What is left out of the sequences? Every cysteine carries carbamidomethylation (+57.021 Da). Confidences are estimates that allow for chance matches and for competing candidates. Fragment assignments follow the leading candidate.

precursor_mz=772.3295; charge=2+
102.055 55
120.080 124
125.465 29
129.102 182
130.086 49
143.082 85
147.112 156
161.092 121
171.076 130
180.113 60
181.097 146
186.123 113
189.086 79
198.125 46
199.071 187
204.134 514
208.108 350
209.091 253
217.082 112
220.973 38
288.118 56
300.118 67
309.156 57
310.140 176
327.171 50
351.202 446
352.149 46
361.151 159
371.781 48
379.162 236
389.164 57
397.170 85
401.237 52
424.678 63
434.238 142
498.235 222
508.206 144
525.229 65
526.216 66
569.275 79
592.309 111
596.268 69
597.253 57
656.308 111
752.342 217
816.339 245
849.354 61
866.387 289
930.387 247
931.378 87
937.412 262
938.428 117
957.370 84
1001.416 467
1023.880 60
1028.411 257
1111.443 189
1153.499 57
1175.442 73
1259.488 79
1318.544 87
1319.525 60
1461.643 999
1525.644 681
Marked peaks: y1 +K at 147.112 | y2 +G at 204.134 | y3 +F at 351.202 | y4 +M(ox) at 498.235 | y5 +A at 569.275 | y6 +S at 656.308 | y7 +C at 816.339 | y8 +N at 930.387 | y9 +A at 1001.416 | y12 +TSE at 1318.544 | b3 +QPT at 327.171 | y1-H2O at 129.102 | y1-NH3 at 130.086 | y2-H2O at 186.123 | y4-CH4SO at 434.238 | y6-CH4SO at 592.309 | y7-CH4SO at 752.342 | y8-CH4SO at 866.387 | y11-CH4SO at 1153.499 | b2-H2O at 208.108 | b2-NH3 at 209.091 | b3-H2O at 309.156 | b3-NH3 at 310.140 | b4-NH3 at 397.170 | b5-H2O at 525.229 | b5-NH3 at 526.216 | b6-H2O at 596.268 | b6-NH3 at 597.253 | b9-H2O at 957.370 | b10-H2O at 1028.411 | b11-H2O at 1175.442 | a2 at 198.125 | int. TS-CO at 161.092 | int. TS-H2O at 171.076 | int. TS at 189.086 | int. SE-H2O at 199.071 | int. SE at 217.082 | int. SEA at 288.118 | int. TSEA at 389.164 | immonium E at 102.055 | immonium F at 120.080
Shortlist:
  QPTSEANCSAM(ox)FGK	firm
Molecular formula: C62H98N18O24S2; Monoisotopic mass: 1542.6443 Da; Precursor mass error: +0.1 ppm; Bonds covered: 11 of 13; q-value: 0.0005; Order not shown by the fragments: Q1-P2, S4-E5

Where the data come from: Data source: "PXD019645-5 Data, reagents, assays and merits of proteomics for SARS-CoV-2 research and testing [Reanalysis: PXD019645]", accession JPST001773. Proteins were proteolysed with trypsin. The experiment used Orbitrap Fusion Lumos as its mass spectrometer.